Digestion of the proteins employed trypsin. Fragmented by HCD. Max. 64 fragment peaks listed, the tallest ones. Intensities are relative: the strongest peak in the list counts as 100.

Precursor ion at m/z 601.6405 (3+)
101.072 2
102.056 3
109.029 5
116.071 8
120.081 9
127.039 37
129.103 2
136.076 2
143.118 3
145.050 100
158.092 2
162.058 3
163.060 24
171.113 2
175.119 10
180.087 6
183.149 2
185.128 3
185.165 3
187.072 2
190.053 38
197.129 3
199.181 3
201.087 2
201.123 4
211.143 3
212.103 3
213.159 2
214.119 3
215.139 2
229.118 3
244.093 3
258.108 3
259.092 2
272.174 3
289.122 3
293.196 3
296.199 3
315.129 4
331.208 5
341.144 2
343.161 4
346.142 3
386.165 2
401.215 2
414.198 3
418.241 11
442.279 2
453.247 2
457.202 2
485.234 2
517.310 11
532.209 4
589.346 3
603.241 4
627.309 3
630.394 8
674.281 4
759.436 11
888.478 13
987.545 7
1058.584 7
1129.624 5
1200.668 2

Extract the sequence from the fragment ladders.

Neutral mass 1801.900 Da (precursor m/z 601.6405, 3+).

y ions read from the C-terminal end; the starting point is water plus a proton (19.018):
y1 175.119: +156.101 = R
y(n) 331.208: +156.089 = possibly R, or G + V (order not shown)
y(n) 418.241: +87.033 = S
y(n) 517.310: +99.069 = V
y(n) 630.394: +113.084 = L/I
y(n) 759.436: +129.042 = E
y(n) 888.478: +129.042 = E
y(n) 987.545: +99.067 = V
y(n) 1058.584: +71.039 = A
y(n) 1129.624: +71.040 = A
y(n) 1200.668: +71.044 = A
Going from the last y ion to the whole peptide (MH+): 602.24 = residues not identified by this step

b-ion series, N-terminus onward, starting at 1.007 (a proton):
b1 190.053: +189.046 = M(+15.99) with the terminal +42.01
b2 289.122: +99.069 = V
b3 346.142: +57.020 = G
b(n) 532.209: +186.067 = possibly W, or A + D, or E + G (order not shown)
b(n) 603.241: +71.032 = A
b(n) 674.281: +71.040 = A

Reading, N- to C-terminus: [Acetyl]-M[Oxidation]VG[186.067]AAAAVEELVS[156.089]R (unresolved stretches are given as masses). I and L are not distinguished.

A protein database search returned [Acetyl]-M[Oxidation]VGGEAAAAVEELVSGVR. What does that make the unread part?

Gap 186.067 -> GE (186.064)
Gap 156.089 -> GV (156.090)
The whole peptide comes to 1801.888 Da, against 1801.900 measured.

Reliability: 99%
Interpreted peaks: 102.056 (imm(E)); 158.092 (y1-NH3+); 162.058 (a1+); 175.119 (y1+); 190.053 (b1+); 214.119 (VGG internal); 244.093 (GGE internal); 258.108 (GEA internal); 289.122 (b2+); 315.129 (GGEA internal); 331.208 (y3+); 343.161 (VGGE internal); 346.142 (b3+); 401.215 (y4-NH3+); 418.241 (y4+); 517.310 (y5+); 532.209 (b5+); 603.241 (b6+); 630.394 (y6+); 674.281 (b7+); 759.436 (y7+); 888.478 (y8+); 987.545 (y9+); 1058.584 (y10+); 1129.624 (y11+); 1200.668 (y12+)